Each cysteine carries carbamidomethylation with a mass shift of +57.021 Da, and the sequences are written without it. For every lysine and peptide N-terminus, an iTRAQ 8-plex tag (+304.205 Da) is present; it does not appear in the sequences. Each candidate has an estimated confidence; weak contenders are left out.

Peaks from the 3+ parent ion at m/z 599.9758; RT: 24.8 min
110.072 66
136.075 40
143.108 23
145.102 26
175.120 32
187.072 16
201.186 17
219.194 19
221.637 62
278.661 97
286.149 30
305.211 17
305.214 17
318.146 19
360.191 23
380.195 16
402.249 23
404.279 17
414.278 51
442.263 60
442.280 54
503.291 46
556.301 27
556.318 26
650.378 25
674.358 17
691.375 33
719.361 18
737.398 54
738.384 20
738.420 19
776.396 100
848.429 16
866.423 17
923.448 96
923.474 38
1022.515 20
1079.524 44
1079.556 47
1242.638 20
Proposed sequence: HNYGVGESFTVQR - near certain, 99%
Mods: only the fixed ones | Chemical formula: C72[13C]7H120N23[15N]O24 | Precursor mass error: -3.2 ppm | Bond coverage: 10 of 12 | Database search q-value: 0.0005 | Precursor neutral mass: 1796.906 Da | Order not fixed by the main ion series: S8-F9, V11-Q12
Peak assignments:
110.072	immonium H
136.075	immonium Y
175.120	y1
187.072	internal-GE
221.637	b1(2+)
278.661	b2(2+)
286.149	y2-17
305.211	intact tag
360.191	b3(2+)
380.195	b4-17(2+)
402.249	y3
414.278	a1
442.280	b1
503.291	y4
556.318	b2
691.375	a3
737.398	y6
776.396	b4
848.429	y7-18
866.423	y7
923.448	y8
1022.515	y9
1079.556	y10

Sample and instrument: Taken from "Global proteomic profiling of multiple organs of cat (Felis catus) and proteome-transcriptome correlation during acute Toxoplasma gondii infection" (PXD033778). The specimen is from Felis catus. Conditions of this sample: time: 7 days post-infection. enzyme=trypsin. Run on TripleTOF 5600.